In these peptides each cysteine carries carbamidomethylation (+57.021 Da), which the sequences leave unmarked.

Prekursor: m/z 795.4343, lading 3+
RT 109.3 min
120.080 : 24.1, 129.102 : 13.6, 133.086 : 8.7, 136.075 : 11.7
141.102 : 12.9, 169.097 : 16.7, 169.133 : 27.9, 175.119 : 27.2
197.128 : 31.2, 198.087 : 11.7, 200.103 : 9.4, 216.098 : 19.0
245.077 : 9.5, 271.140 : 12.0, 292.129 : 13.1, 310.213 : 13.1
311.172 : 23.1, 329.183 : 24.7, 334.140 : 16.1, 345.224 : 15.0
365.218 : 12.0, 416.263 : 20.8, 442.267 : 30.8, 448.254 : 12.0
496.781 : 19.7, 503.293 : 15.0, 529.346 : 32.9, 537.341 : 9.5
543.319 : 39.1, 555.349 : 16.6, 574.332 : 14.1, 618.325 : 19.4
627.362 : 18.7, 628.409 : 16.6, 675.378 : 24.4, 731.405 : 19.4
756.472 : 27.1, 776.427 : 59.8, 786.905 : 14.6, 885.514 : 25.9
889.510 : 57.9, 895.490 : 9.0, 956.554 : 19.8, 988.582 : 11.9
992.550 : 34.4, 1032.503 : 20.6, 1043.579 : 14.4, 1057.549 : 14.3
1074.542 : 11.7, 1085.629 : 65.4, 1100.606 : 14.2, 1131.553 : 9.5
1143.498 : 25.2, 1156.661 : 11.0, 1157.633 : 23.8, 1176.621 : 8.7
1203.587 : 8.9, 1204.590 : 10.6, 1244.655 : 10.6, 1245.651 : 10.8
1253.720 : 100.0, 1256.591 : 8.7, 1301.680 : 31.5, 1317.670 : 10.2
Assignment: W(+3.99)TAIAAIDEGVPAPVLTTALQSR (prob. 0.85)
Formula: C106H174N28O34
Monoisotopic mass: 2383.2747 Da
Explained intensity: 52%
Organism: Mycobacterium tuberculosis
Neutral mass: 2383.281 Da
Ions assigned:
y(12)	1253.720
y(10)	1085.629
y(7)	776.427
y(8)	889.510
y(10)^2	543.319
internal-VP	197.128
internal-VP-CO	169.133
y(1)	175.119
y(6)-H2O^2	329.183
y(6)	675.378
b(10)	1032.503
b(6)	618.325
b(7)	731.405
internal-QS	216.098
y(12)^2	627.362
internal-PA	169.097
y(4)	503.293
y(5)	574.332
internal-PVL	310.213
b(2)	292.129
internal-PA-CO	141.102
internal-VPAP	365.218
y(9)	988.582
internal-QS-H2O	198.087
y(11)	1156.661
internal-DE	245.077

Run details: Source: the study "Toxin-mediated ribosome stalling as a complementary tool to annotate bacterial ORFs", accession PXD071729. Source organism: Mycobacterium tuberculosis H37Rv. The digest was prepared with trypsin. MS instrument: Orbitrap Eclipse.